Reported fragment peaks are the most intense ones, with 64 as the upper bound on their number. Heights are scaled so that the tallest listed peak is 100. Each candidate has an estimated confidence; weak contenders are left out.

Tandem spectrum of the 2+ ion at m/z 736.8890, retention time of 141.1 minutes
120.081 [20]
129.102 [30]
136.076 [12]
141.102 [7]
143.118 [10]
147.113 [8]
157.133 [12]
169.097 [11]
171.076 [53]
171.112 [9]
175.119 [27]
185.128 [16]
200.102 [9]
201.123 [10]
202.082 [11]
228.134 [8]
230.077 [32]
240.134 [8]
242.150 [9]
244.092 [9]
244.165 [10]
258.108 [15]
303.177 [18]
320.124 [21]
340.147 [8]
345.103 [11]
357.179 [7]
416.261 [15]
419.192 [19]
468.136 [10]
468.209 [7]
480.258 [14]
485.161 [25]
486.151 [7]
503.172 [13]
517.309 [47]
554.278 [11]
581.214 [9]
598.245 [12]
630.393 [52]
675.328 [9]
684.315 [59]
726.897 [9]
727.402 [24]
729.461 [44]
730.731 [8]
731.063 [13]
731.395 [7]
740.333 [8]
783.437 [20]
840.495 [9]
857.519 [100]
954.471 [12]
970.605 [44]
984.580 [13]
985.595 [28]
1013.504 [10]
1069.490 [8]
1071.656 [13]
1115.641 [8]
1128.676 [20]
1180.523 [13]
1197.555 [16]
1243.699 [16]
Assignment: NDDGTIQVLTIQR
Estimated confidence: firm, 99%
Not ruled out: none found
Modifications: none | Theoretical neutral mass: 1471.7631 Da | Precursor error: +0.3 ppm | Bonds covered: 11 of 12 | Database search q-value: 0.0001 | Measured neutral mass: 1471.763 Da
Identified fragments: y7 (857.52), y5 (630.39), y4 (517.31), y8 (970.61), y6 (729.46), b2 (230.08), y1 (175.12), b5-H2O (485.16), y10 (1128.68), y2 (303.18), y11 (1243.70), y3 (416.26), y9 (1071.66), b5 (503.17), b6-H2O (598.25), b3 (345.10), a2 (202.08), y7-NH3 (840.50), int IQ (242.15), int QV (228.13), b5-NH3 (486.15)

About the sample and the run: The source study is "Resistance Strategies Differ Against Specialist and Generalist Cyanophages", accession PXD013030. The sample: organism: Synechococcus; treatment: cyanophage infection. Cleavage enzyme: trypsin. Precursors were fragmented using HCD; instrument: Q Exactive.